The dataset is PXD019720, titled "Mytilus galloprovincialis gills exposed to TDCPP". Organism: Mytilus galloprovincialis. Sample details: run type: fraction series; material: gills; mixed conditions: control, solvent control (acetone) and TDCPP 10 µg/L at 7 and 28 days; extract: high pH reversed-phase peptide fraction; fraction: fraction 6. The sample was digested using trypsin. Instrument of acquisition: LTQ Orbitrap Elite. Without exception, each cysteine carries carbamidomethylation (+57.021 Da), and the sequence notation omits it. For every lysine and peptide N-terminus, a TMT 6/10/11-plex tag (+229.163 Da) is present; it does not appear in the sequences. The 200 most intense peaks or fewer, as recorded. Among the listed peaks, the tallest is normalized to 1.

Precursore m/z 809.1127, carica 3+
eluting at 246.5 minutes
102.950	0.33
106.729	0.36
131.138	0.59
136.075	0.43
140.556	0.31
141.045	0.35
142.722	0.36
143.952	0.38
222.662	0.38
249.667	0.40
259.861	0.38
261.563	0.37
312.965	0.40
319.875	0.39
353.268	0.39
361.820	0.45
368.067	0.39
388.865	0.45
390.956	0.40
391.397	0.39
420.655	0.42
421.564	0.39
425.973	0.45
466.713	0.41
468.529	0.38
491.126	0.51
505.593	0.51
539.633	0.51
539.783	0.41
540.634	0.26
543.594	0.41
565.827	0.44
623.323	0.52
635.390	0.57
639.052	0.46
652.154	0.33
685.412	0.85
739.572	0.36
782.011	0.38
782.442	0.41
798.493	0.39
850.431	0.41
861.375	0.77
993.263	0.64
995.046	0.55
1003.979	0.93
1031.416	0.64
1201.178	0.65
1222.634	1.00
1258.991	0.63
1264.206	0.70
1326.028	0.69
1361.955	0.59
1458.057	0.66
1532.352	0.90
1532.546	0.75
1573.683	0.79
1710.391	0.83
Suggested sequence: VPTTGIIEYPFDLDSIIFR
How sure: about even
Neutral mass: 2424.316 Da
Annotation: 131.138 reporter, 136.075 imm. Y, 635.390 y5, 685.412 b5, 798.493 b6, 1222.634 y10